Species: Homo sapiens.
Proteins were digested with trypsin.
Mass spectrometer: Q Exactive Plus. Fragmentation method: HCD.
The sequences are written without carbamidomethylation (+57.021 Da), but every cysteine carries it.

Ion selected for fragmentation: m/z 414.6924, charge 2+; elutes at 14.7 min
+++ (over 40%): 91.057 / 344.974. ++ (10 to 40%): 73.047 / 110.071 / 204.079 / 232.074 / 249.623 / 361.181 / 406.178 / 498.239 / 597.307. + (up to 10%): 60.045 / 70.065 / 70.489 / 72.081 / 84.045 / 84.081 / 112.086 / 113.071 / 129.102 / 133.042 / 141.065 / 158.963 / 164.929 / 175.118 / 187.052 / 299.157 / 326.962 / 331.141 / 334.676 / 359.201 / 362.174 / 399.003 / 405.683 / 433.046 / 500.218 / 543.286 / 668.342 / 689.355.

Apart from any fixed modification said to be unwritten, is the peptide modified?
The answer is no.

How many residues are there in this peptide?
Length: 7 residues.

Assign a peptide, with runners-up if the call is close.
- CAVHGER, probability 0.98

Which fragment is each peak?
y1+ at 175.118 | y3+ at 361.181 | y4+ at 498.239 | y4++ at 249.623 | y5+ at 597.307 | y5++ at 299.157 | y6+ at 668.342 | y6++ at 334.676 | b2+ at 232.074 | b3+ at 331.141 | a1+ at 133.042 | a2+ at 204.079 | p-H2O++ at 405.683 | p-NH3++ at 406.178 | imm V at 72.081 | imm E-H2O at 84.045 | imm H at 110.071 | imm R-NH3 at 112.086

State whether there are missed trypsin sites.
Zero missed sites.

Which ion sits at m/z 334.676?
Peak at m/z 334.676, assigned y6++: the last 6 residues (AVHGER), charge 2+.

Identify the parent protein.
E3 ubiquitin-protein ligase TRIM21 (TRIM21, P19474), residues 92 to 98.

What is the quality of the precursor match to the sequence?
theoretical_mz=414.6927; error=-0.7 ppm.